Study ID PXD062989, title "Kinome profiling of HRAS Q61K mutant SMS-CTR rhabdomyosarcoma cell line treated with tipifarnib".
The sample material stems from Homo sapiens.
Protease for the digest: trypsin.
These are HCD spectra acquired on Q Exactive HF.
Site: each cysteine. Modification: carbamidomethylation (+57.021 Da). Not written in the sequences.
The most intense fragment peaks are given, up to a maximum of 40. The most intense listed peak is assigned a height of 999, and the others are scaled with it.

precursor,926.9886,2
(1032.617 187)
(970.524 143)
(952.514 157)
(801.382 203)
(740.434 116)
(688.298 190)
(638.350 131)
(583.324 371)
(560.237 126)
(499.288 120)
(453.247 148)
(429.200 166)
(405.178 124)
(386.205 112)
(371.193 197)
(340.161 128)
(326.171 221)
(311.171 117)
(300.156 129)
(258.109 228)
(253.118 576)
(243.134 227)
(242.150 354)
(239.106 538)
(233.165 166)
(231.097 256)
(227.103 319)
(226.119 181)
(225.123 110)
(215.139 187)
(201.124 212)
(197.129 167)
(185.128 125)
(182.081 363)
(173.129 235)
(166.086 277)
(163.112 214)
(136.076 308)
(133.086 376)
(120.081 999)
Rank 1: LQSVQALTEIQEFISF
Estimated probability: 0.90
PTMs: none | Chemical formula: C85H133N19O27 | Explained intensity: 35% | Bonds covered: 5 of 15 | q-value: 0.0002 | Protein's organism: Homo sapiens | Specificity: one end was not made by the enzyme | Order taken from the database: L1-Q2, S3-L7, T8-E9, I10-I14
Peak annotations:
(1032.617 187) [unassigned]
(970.524 143) [b9]
(952.514 157) [b9-H2O]
(801.382 203) [unassigned]
(740.434 116) [b7]
(688.298 190) [unassigned]
(638.350 131) [unassigned]
(583.324 371) [unassigned]
(560.237 126) [unassigned]
(499.288 120) [unassigned]
(453.247 148) [unassigned]
(429.200 166) [unassigned]
(405.178 124) [internal QEF]
(386.205 112) [internal SVQA]
(371.193 197) [internal EIQ]
(340.161 128) [unassigned]
(326.171 221) [unassigned]
(311.171 117) [b3-H2O]
(300.156 129) [unassigned]
(258.109 228) [unassigned]
(253.118 576) [y2]
(243.134 227) [unassigned]
(242.150 354) [b2]
(239.106 538) [unassigned]
(233.165 166) [unassigned]
(231.097 256) [unassigned]
(227.103 319) [unassigned]
(226.119 181) [unassigned]
(225.123 110) [b2-NH3]
(215.139 187) [unassigned]
(201.124 212) [unassigned]
(197.129 167) [unassigned]
(185.128 125) [unassigned]
(182.081 363) [unassigned]
(173.129 235) [unassigned]
(166.086 277) [y1]
(163.112 214) [unassigned]
(136.076 308) [unassigned]
(133.086 376) [unassigned]
(120.081 999) [immonium F]